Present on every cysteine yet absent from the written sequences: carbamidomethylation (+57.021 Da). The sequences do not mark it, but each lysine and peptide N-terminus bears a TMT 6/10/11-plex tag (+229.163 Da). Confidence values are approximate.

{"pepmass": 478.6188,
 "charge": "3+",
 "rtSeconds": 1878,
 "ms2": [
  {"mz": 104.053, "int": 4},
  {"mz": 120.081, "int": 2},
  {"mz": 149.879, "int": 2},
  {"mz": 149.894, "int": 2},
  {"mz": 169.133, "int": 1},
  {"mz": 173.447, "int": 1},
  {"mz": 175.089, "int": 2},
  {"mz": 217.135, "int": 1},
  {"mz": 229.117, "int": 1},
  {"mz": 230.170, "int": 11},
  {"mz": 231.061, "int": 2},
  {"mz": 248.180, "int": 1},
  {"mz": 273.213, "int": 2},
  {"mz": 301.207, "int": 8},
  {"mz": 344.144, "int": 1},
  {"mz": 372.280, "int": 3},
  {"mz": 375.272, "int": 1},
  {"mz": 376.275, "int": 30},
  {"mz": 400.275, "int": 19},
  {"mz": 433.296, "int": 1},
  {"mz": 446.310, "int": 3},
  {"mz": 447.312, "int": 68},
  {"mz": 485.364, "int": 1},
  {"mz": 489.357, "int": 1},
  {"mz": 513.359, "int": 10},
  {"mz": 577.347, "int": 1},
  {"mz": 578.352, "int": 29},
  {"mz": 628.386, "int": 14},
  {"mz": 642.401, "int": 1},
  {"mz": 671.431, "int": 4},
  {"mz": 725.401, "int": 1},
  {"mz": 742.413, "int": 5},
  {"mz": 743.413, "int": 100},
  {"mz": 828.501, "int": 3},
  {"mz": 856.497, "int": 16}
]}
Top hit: AVIDDLMAK
Estimated probability: 99%
Other contenders: none found
Formula: C58[13C]8H114N12[15N]2O18S; Monoisotopic mass: 1432.8365 Da; Cleavages seen: 8 of 8; Order not fixed by the main ion series: none
Matched peaks: 376.28 y1 | 447.31 y2 | 578.35 y3 | 301.21 b1 | 400.28 b2 | 513.36 b3 | 628.39 b4 | 743.41 b5 | 856.50 b6 | 725.40 b5-H2O | 273.21 a1 | 372.28 a2 | 485.36 a3 | 828.50 a6 | 229.12 ID internal | 231.06 DD internal | 344.14 IDD internal | 104.05 Imm-M | 230.17 whole tag

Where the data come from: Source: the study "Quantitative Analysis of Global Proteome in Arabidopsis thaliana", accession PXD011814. Sample from Arabidopsis thaliana. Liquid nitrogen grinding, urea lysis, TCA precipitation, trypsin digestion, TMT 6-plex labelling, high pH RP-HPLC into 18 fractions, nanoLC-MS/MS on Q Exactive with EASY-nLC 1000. Proteolysis: trypsin. Instrument used: Q Exactive. Fragmentation used: HCD.